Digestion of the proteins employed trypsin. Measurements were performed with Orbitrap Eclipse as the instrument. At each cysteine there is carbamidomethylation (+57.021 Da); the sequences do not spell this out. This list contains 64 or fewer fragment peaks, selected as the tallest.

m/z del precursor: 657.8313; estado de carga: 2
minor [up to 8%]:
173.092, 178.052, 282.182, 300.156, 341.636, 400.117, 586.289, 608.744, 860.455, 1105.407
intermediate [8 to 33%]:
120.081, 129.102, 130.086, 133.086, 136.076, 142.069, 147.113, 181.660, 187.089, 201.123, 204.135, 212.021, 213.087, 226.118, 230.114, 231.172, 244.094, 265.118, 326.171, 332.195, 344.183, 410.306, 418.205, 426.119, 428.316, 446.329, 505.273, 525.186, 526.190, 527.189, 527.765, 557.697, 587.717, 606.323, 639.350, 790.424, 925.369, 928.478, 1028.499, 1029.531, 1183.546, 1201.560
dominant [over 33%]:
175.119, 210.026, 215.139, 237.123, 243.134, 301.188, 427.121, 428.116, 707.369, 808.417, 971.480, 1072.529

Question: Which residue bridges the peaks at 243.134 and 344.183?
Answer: It works out to 101.049, which fits threonine (T) (residue mass 101.048).

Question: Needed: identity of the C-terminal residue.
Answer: Residue: arginine (R).

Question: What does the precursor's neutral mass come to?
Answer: In daltons, 1313.648, from (m/z − 1.00728) × 2.

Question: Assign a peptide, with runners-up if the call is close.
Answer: IETYTTTTTGAR (0.99)

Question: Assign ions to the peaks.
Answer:
ion	m/z
y1+	175.119
y5+	505.273
y6+	606.323
y7+	707.369
y8+	808.417
y9+	971.480
y10+	1072.529
y11+	1201.560
b2+	243.134
b3+	344.183
y10-H2O++	527.765
b3-H2O+	326.171
a2+	215.139
int. TGA	230.114
int. TY-CO	237.123
int. TY	265.118
imm(Y)	136.076

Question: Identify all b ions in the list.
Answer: b2 and b3.

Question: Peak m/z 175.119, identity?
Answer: The ion y1+ accounts for m/z 175.119: the last residue (R), charge 1+.

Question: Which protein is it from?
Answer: Putative trans-acting enoyl reductase Rv2449c (Rv2449c, O53176), residues 339 to 350.

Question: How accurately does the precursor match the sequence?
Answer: The calculated m/z is 657.8304, so the error is +1.3 ppm.